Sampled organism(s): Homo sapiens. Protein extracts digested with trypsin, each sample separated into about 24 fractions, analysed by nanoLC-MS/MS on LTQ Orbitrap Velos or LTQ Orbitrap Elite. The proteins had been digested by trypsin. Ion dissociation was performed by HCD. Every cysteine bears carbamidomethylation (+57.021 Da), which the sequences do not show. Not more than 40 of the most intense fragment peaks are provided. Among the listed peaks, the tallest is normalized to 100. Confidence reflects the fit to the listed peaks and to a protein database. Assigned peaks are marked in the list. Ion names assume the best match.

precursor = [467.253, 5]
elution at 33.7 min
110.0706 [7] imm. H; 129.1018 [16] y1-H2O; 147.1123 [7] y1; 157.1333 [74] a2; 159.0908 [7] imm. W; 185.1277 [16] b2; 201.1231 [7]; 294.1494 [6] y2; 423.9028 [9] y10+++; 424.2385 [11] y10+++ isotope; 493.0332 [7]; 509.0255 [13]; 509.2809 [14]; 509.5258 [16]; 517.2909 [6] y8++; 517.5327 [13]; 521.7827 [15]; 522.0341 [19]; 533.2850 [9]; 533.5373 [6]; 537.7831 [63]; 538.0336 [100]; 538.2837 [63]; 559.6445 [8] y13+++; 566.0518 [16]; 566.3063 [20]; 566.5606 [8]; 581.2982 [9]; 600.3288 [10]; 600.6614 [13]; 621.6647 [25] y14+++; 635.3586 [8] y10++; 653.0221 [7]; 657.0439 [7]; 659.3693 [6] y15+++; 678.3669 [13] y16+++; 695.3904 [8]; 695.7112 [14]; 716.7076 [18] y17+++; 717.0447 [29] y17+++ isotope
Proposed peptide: ALDGLWNRHHVERVEIIM(+15.99)K (prob. 99%)
PTMs: oxidation on M18; Cleavages seen: 9 of 18; Organism: Homo sapiens; Precursor neutral mass: 2331.229 Da; Residues the ladder does not order: A1-L2, N7-H9, H10-V11, E12-I17